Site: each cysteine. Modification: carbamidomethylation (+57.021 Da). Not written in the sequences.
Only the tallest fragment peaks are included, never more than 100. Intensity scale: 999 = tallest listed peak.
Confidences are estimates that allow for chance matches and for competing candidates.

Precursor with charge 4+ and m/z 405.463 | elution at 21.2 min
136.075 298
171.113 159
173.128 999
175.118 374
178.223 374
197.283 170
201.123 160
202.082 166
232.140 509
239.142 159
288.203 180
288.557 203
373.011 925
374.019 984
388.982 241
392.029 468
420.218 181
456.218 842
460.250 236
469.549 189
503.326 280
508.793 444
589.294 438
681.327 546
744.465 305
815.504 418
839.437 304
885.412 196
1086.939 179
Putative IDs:
#1 VSRPDPQHLELDGR (90%)
Modifications: none; Calculated monoisotopic mass: 1617.8223 Da; Intensity explained: 19%; Backbone bonds with an ion: 5 of 13; Measured neutral mass: 1617.823 Da; Residues the ladder does not order: V1-Q7, H8-L9, L11-D12
Identified fragments: {"175.118": "y1", "232.140": "y2", "420.218": "y7++", "460.250": "y4", "589.294": "y5", "839.437": "y7"}

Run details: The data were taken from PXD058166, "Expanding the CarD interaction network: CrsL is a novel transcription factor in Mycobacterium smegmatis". The sample was taken from Mycolicibacterium smegmatis. enzyme=trypsin. Instrument = Orbitrap Fusion Lumos; fragmentation = HCD.